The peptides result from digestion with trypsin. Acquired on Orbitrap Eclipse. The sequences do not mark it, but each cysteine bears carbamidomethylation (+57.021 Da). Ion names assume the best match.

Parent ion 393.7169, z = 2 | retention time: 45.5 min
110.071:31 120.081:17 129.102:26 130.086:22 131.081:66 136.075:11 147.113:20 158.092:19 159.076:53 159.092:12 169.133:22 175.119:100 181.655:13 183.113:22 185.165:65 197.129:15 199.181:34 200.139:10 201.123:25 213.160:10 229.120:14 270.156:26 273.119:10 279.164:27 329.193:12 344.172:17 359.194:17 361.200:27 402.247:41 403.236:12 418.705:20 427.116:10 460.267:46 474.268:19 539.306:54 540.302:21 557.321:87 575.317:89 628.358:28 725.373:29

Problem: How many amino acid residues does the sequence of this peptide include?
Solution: 7 residues in total.

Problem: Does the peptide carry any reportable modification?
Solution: No reportable modification.

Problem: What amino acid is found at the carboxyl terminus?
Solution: Arginine (R).

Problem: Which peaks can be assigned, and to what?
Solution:
y1	175.12
y2	361.20
y3	460.27
y4	557.32
y4^2	279.16
y5	628.36
b2	159.08
y1-17	158.09
y2-17	344.17
y4-18	539.31
a2	131.08
int. PV-28	169.13
int. PV	197.13
W immonium	159.09

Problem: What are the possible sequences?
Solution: SAAPVWR
ID confidence: very high, 99%

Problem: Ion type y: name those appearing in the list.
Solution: y1, y2, y3, y4 and y5.

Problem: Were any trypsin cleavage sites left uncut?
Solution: None were missed.

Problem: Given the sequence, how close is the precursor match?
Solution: Error +1.0 ppm vs. calculated m/z 393.7165.